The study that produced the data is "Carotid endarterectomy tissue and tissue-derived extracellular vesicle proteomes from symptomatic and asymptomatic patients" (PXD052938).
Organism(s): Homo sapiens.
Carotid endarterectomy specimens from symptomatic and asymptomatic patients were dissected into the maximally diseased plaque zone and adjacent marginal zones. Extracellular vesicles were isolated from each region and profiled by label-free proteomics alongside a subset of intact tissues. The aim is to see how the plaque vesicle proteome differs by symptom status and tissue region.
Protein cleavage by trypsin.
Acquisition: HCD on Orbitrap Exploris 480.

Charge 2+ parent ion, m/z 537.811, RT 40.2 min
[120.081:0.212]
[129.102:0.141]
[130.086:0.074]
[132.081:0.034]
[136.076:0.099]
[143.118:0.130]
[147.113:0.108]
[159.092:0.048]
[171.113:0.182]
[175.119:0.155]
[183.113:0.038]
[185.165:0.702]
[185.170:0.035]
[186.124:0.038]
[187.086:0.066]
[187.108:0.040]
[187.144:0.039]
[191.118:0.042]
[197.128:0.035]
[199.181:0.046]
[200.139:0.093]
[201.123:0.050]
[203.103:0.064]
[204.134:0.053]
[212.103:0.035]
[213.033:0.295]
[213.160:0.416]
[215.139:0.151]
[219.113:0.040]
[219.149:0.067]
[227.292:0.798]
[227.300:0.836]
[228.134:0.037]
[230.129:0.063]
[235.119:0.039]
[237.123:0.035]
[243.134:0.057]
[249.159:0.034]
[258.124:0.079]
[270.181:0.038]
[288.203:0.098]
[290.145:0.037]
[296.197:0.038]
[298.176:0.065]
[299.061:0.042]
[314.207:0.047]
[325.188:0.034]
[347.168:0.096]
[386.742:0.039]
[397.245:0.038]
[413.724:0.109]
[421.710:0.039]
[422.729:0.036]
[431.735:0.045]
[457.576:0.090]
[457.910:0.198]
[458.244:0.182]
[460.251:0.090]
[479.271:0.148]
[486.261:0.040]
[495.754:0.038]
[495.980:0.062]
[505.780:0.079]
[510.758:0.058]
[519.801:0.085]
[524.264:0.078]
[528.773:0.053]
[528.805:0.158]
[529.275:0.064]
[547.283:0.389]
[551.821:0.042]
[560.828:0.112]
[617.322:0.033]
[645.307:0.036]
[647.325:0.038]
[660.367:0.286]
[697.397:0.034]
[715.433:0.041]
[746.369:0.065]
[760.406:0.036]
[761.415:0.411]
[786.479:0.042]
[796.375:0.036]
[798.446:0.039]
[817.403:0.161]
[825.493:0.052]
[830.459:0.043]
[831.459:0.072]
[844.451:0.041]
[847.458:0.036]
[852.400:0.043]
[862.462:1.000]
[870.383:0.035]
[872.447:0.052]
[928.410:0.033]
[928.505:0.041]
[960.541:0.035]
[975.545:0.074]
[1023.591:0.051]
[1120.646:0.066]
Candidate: VLTTLSLGDR
Probability: 0.99
Molecular formula: C46H83N13O16 | Calculated monoisotopic mass: 1073.6081 Da | Intensity explained: 38% | Backbone bonds with an ion: 9 of 9 | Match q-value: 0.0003 | Protein: Collagen alpha-2(VI) chain (COL6A2, P12110) | Protein positions: 984-993 | Residues whose order the peaks leave open: none
Annotated peaks: [(175.119, "y(1)"), (185.165, "a(2)"), (213.160, "b(2)"), (290.145, "y(2)"), (296.197, "b(3)-H2O"), (314.207, "b(3)"), (347.168, "y(3)"), (397.245, "b(4)-H2O"), (422.729, "y(8)-H2O++"), (431.735, "y(8)++"), (460.251, "y(4)"), (479.271, "y(9)-H2O++"), (528.805, "precursor-H2O++"), (529.275, "y(5)-H2O"), (547.283, "y(5)"), (660.367, "y(6)"), (761.415, "y(7)"), (844.451, "y(8)-H2O"), (862.462, "y(8)"), (975.545, "y(9)")]